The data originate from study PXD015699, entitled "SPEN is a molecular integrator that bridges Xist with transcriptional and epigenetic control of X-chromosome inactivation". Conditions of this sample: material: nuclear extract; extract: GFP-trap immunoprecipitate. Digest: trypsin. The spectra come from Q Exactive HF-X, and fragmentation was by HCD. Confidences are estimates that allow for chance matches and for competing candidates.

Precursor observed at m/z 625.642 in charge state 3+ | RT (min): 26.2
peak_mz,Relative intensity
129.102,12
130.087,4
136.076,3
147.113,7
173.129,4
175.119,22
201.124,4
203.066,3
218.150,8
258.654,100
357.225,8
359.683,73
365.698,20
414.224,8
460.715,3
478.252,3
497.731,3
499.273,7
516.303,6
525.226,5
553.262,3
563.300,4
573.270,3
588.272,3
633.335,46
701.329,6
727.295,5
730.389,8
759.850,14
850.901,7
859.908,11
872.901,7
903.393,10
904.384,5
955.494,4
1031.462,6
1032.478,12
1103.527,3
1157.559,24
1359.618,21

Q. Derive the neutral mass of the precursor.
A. 1873.904 Da, the result of (m/z minus 1.00728) times 3.

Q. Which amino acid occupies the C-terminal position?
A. R, that is, arginine.

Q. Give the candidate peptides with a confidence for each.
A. LSRFEPPQSDSDGQRR
Confidence: very strong, 99%

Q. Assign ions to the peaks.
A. 258.654 = y4++ | 359.683 = y6++ | 633.335 = b5 | 1157.559 = b10 | 175.119 = y1 | 1359.618 = b12 | 365.698 = b6++ | 759.850 = y13++ | 903.393 = y8-NH3 | 414.224 = b7++ | 730.389 = b6 | 357.225 = b3 | 872.901 = y15-NH3++ | 499.273 = y4-NH3 | 850.901 = b15++ | 516.303 = y4 | 701.329 = y6-NH3 | 173.129 = a2 | 201.124 = b2 | 955.494 = b8 | 478.252 = b8++ | 573.270 = y10++ | 203.066 = int. SD | 460.715 = y8++

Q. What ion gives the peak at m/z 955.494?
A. That peak, m/z 955.494, is b8: the first 8 residues (LSRFEPPQ), charge 1+.

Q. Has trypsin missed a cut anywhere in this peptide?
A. 2: after R3 and R15.

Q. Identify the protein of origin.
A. U2 snRNP-associated SURP motif-containing protein (U2surp, Q6NV83), residues 228 to 243.

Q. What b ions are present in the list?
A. b2, b3, b5, b6, b7, b8, b10, b12 and b15.